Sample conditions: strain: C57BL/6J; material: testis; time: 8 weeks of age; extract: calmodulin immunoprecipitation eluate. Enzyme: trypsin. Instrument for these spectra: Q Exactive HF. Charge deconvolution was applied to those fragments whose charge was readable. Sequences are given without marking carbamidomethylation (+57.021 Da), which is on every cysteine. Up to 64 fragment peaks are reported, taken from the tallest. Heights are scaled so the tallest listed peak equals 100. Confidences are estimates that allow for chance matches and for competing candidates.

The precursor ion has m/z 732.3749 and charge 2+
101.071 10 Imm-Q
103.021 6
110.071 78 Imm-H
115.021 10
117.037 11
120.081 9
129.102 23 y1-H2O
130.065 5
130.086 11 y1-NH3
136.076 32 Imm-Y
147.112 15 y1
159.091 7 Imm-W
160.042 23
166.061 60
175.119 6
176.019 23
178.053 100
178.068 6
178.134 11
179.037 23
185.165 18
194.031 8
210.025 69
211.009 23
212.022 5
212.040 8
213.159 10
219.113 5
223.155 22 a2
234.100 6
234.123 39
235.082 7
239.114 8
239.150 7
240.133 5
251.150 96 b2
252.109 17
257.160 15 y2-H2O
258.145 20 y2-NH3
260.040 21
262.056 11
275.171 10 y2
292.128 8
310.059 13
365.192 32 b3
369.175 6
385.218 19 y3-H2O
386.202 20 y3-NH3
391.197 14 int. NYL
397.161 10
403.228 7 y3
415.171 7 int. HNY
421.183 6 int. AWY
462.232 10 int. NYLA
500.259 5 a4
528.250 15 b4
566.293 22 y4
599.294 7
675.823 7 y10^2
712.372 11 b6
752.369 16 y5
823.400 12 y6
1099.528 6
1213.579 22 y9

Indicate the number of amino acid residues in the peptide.
Residues: 11.

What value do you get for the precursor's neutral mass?
1462.735 Da = 2 × (m/z − 1.00728).

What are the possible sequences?
IHNYLAWYQQK
Probability: 99%

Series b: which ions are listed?
b2, b3, b4 and b6.